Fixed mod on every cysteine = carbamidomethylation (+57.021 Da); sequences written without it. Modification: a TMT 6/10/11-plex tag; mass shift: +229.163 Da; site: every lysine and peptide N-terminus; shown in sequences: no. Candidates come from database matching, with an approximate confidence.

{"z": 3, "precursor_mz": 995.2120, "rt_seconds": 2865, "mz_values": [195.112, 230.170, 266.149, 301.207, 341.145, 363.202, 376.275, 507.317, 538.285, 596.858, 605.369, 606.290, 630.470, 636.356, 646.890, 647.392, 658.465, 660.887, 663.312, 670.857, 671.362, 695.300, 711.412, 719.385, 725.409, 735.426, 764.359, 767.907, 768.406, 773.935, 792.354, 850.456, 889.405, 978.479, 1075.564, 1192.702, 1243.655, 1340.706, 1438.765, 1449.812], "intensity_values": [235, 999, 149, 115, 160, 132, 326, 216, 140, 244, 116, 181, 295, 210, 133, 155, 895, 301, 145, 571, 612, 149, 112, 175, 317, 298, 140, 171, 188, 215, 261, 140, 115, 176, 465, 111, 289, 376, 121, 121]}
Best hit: AKPPPGGEQEPPPPAPQDVEMK
Reliability: 0.99
Mods: only the fixed ones
Calculated monoisotopic mass: 2982.6093 Da
Precursor mass error: +1.6 ppm
Cleavages seen: 14 of 21
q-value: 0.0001
Protein match: 26S proteasome non-ATPase regulatory subunit 3 (Psmd3, P14685)
Location: 15-36
Measured neutral mass: 2982.614 Da
Fragment ions:
| m/z | ion |
|---|---|
| 376.275 | y1 |
| 507.317 | y2 |
| 636.356 | y3 |
| 735.426 | y4 |
| 850.456 | y5 |
| 1075.564 | y7 |
| 538.285 | y7++ |
| 1243.655 | y9 |
| 1340.706 | y10 |
| 670.857 | y10++ |
| 719.385 | y11++ |
| 767.907 | y12++ |
| 301.207 | b1 |
| 658.465 | b2 |
| 1192.702 | b8 |
| 596.858 | b8++ |
| 660.887 | b9++ |
| 1449.812 | b10 |
| 725.409 | b10++ |
| 773.935 | b11++ |
| 630.470 | a2 |
| 195.112 | internal PP |
| 266.149 | internal PPA |
| 341.145 | internal PQD |
| 363.202 | internal PPPA |
| 606.290 | internal PPAPQD |
| 230.170 | whole tag |
| 671.362 | y10++ M+1 |
| 768.406 | y12++ M+1 |

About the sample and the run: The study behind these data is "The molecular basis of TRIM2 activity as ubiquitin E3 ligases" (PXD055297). The study's record names Homo sapiens and Mus musculus. Sample conditions: method: TMT isobaric labelling, high pH reversed-phase fractionation, nanoLC-MS/MS DDA; fraction: fraction 11. The peptides result from digestion with trypsin. Peptides were fragmented with HCD.